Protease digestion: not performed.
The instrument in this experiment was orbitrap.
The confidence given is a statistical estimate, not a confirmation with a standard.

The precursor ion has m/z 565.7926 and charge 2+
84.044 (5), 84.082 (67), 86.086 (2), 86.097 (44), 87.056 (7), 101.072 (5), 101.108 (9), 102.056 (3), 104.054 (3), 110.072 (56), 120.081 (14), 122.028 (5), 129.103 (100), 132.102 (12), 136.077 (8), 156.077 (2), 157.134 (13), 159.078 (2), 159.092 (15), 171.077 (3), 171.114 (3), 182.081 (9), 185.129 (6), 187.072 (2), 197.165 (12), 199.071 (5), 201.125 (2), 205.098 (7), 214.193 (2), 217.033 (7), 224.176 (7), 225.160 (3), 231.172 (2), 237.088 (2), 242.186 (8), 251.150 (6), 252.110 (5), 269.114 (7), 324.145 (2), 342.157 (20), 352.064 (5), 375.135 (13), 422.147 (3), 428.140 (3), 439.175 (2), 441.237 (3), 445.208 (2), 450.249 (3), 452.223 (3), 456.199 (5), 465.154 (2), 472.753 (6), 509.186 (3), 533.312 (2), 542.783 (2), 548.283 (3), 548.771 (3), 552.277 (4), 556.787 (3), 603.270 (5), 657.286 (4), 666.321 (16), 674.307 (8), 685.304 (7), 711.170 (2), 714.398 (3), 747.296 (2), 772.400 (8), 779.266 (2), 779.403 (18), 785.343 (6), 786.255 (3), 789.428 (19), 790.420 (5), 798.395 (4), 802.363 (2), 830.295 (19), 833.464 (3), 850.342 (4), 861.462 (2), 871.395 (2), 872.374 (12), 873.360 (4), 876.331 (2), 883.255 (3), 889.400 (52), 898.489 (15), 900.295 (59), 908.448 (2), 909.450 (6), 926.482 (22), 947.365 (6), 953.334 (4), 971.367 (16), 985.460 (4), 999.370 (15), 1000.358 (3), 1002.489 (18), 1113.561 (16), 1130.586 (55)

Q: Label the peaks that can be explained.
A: y1 +W (205.098), y2 +H (342.157), y3 +N (456.199), y4 +F (603.270), y5 +A (674.307), y6 +Q (802.363), y7 +S (889.400), y7²⁺ (445.208), y8 +L (1002.489), b2 +KL (242.186), b7 (789.428), b8 +H (926.482), y2-H2O (324.145), y3-NH3 (439.175), y5-NH3 (657.286), y6-NH3 (785.343), y7-H2O (871.395), y7-NH3 (872.374), y8-NH3 (985.460), b2-H2O (224.176), b2-NH3 (225.160), b7-NH3 (772.400), b8-NH3 (909.450), a1 (101.108), a2 (214.193), a8 (898.489), parent-H2O²⁺ (556.787), parent (1130.586), imm(Q-NH3) (84.044), imm(K-NH3) (84.082), imm(L/I) (86.097), imm(N) (87.056), imm(Q) (101.072), imm(H) (110.072), imm(F) (120.081), imm(W) (159.092)

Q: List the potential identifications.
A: KLSQAFNHW (very strong)

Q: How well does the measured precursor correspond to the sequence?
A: The theoretical m/z is 565.7907, which gives an error of +3.3 ppm.

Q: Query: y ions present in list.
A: y1, y2, y3, y4, y5, y6, y7 and y8.

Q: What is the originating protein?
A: Geranylgeranyl pyrophosphate synthase (GGPS1, O95749), residues 30 to 38.